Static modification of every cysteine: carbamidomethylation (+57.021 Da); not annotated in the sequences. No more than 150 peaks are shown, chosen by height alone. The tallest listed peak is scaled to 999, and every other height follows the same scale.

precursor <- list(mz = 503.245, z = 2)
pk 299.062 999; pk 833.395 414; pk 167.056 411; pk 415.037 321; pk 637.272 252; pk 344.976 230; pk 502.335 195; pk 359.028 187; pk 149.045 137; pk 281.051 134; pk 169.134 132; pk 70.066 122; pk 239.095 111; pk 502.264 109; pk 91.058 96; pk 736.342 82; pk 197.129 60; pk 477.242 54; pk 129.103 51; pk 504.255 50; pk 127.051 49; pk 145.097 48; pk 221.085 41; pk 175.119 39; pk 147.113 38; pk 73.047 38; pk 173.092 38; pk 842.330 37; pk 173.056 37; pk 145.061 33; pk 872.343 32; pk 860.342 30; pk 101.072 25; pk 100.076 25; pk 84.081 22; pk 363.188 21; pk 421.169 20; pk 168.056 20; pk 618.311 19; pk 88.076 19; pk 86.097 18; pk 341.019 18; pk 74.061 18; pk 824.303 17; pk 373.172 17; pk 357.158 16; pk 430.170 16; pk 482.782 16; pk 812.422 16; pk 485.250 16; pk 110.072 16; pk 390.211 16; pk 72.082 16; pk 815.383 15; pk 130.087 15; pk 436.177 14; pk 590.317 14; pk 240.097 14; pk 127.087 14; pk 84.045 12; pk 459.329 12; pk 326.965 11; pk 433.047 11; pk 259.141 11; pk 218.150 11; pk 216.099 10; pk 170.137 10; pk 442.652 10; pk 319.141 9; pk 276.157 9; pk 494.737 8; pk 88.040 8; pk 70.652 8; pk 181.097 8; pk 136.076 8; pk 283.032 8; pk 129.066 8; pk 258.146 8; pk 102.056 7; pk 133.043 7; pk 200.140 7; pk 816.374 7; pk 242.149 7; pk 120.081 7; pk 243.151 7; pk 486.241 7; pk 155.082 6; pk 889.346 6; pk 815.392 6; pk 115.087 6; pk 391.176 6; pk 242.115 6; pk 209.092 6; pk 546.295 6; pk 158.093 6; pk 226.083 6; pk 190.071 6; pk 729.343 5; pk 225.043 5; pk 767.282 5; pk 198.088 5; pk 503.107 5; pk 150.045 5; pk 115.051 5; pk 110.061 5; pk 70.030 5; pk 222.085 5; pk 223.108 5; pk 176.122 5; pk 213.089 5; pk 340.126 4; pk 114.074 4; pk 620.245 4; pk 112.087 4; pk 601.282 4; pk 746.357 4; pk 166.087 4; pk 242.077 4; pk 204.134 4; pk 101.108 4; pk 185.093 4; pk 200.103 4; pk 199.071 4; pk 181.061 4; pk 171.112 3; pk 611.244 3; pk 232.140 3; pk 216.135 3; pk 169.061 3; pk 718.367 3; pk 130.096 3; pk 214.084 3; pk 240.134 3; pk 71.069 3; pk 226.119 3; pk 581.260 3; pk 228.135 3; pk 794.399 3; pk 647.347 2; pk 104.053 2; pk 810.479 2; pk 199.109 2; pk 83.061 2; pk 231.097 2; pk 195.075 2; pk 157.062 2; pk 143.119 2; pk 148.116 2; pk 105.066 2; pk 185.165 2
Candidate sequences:
- ATPVCSGSAR (0.99)
Formula: C39H68N14O15S; Calculated monoisotopic mass: 1004.4709 Da; Explained intensity: 22%; Cleavages seen: 6 of 9; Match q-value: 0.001; Protein: Phosphoenolpyruvate--protein phosphotransferase (ptsP, A0AAW6S5H9); Precursor neutral mass: 1004.475 Da
Peak assignments:
imm. P: 70.066
imm. P iso1: 71.069
imm. V: 72.082
imm. T: 74.061
imm. R-NH3: 112.087
imm. C(cam): 133.043
a2: 145.097
b2-H2O: 155.082
y1-NH3: 158.093
b2: 173.092
y1: 175.119
y1 iso1: 176.122
int GSA-H2O: 198.088
int GSA: 216.099
a3: 242.149
y6²⁺: 319.141
int PVC: 357.158
y4: 390.211
y5: 477.242
y6-NH3: 620.245
y6: 637.272
y7: 736.342
y8-H2O: 815.383
y8-NH3: 816.374
y8: 833.395

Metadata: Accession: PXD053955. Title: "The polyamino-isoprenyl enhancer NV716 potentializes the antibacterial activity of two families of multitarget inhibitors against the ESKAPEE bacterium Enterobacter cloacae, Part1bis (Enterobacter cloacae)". Organism(s): Enterobacter cloacae. Recorded for this sample: strain: ATCC 23355; material: cell lysate; extract: streptavidin enrichment of click-labelled proteins. Protein cleavage by trypsin. What were the spectra measured on? Q Exactive Plus. Processing: isotope clusters collapsed and converted to charge 1; other peaks left as measured.